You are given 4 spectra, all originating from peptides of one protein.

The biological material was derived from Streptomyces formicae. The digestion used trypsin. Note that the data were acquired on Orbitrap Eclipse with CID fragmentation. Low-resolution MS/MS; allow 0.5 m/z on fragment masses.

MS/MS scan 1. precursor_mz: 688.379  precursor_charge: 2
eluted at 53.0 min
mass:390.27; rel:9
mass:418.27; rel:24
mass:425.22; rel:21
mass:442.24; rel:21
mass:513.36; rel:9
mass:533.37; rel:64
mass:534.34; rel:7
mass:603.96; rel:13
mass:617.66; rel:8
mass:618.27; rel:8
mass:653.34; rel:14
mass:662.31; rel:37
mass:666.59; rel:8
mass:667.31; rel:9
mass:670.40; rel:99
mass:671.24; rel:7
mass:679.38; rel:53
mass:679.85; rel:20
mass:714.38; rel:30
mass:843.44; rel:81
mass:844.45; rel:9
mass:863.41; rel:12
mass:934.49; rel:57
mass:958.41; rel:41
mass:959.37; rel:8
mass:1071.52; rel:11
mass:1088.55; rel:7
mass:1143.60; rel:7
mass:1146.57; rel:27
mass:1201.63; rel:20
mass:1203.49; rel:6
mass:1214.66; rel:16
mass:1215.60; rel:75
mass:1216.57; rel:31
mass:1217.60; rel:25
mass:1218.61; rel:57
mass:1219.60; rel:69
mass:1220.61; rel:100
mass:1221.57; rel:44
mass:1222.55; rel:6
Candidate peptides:
  [+304.2071]-IDESNAPGLR (confidence 99%)
Assigned peaks:
  442.24 y4
  513.36 y5 +A
  714.38 y7 +SN
  843.44 y8 +E
  958.41 y9 +D
  418.27 b1 +[+304.2071]-I
  533.37 b2 +D
  662.31 b3 +E
  863.41 b5 +SN
  934.49 b6 +A
  1088.55 b8 +PG
  1201.63 b9 +L
  425.22 y4-NH3
  1071.52 b8-NH3
  390.27 a1
  679.38 prec-H2O^2
  534.34 b2+i
  844.45 y8+i
  959.37 y9+i

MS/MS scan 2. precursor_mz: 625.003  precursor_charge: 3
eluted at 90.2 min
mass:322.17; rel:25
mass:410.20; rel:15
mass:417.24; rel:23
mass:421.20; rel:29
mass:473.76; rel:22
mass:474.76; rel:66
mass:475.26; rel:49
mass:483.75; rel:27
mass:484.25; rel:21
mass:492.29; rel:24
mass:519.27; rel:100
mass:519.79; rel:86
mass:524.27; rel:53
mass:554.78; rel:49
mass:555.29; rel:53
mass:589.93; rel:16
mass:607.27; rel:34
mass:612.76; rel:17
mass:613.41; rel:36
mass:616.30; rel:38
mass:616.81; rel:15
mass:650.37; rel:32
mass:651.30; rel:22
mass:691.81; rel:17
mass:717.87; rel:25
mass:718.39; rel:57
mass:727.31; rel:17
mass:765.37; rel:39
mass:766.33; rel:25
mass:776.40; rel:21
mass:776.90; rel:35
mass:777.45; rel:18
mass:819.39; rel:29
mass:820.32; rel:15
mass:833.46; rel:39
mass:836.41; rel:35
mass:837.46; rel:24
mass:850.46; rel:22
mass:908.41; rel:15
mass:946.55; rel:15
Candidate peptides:
  [+304.2071]-VQWTFAADGTAVFR (confidence 99%)
Assigned peaks:
  322.17 y2 +FR
  421.20 y3 +V
  492.29 y4 +A
  650.37 y6 +GT
  765.37 y7 +D
  836.41 y8 +A
  718.39 b3 +[+304.2071]-VQW
  555.29 b7^2
  612.76 b8^2 +D
  691.81 b10^2 +GT
  776.90 b12^2 +AV
  717.87 b11-H2O^2
  819.39 b4 or y8-NH3
  837.46 y8+i

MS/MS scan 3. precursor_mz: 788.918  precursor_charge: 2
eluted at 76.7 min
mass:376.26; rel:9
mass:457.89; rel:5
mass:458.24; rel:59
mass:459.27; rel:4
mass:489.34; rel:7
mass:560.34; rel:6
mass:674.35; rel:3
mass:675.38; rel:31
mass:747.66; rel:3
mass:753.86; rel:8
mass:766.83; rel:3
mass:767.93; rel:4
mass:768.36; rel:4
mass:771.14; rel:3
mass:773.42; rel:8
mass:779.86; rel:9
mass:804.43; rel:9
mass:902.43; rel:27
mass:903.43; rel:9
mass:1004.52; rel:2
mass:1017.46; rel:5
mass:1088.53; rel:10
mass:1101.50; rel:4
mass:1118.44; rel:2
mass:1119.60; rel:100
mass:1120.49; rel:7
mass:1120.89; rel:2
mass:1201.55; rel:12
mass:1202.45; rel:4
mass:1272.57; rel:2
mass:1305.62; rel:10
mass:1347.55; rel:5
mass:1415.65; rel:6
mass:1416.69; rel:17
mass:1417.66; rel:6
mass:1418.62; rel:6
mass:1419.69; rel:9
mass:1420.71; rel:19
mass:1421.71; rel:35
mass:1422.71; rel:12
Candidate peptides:
  [+304.2071]-ALADEVTDWPR (confidence 99%)
Assigned peaks:
  458.24 y3 +WPR
  674.35 y5 +TD
  773.42 y6 +V
  902.43 y7 +E
  1017.46 y8 +D
  1088.53 y9 +A
  1201.55 y10 +L
  376.26 b1 +[+304.2071]-A
  489.34 b2 +L
  560.34 b3 +A
  675.38 b4 +D
  804.43 b5 +E
  1004.52 b7 +VT
  1119.60 b8 +D
  1305.62 b9 +W
  1101.50 b8-H2O
  779.86 prec-H2O^2
  459.27 y3+i
  1120.49 b8+i
  1202.45 y10+i

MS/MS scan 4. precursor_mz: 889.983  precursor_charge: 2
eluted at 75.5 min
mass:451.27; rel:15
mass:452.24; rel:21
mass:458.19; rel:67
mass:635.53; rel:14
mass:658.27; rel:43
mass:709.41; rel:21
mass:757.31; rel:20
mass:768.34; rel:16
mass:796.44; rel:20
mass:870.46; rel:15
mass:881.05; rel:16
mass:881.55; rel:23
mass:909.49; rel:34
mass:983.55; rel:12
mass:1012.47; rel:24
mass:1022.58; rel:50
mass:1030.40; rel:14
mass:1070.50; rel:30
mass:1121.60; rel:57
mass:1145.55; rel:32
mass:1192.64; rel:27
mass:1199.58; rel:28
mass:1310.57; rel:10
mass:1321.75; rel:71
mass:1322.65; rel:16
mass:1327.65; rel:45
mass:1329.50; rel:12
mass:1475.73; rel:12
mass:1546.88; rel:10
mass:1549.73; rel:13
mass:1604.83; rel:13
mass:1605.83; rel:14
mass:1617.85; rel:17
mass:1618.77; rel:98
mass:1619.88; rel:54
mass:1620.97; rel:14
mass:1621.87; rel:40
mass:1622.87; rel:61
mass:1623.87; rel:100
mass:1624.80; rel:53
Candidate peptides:
  [+304.2071]-FQESILVAEGPER (confidence 99%)
Assigned peaks:
  458.19 y4
  658.27 y6 +AE
  757.31 y7 +V
  870.46 y8 +L
  983.55 y9 +I
  1070.50 y10 +S
  1199.58 y11 +E
  1327.65 y12 +Q
  452.24 b1 +[+304.2071]-F
  709.41 b3 +QE
  796.44 b4 +S
  909.49 b5 +I
  1022.58 b6 +L
  1121.60 b7 +V
  1192.64 b8 +A
  1321.75 b9 +E
  1475.73 b11 +GP
  1604.83 b12 +E
  1310.57 y12-NH3
  768.34 a4
  881.05 prec-H2O^2
  1322.65 b9+i
  1605.83 b12+i

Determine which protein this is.
Polyketide cyclase/dehydrase (KY5_0844, A0A291Q2N0).

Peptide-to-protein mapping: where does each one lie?
ALADEVTDWPR (36-46), FQESILVAEGPER (73-85), IDESNAPGLR (90-99), VQWTFAADGTAVFR (116-129).

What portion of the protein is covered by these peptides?
48 of the 159 residues, or 30%.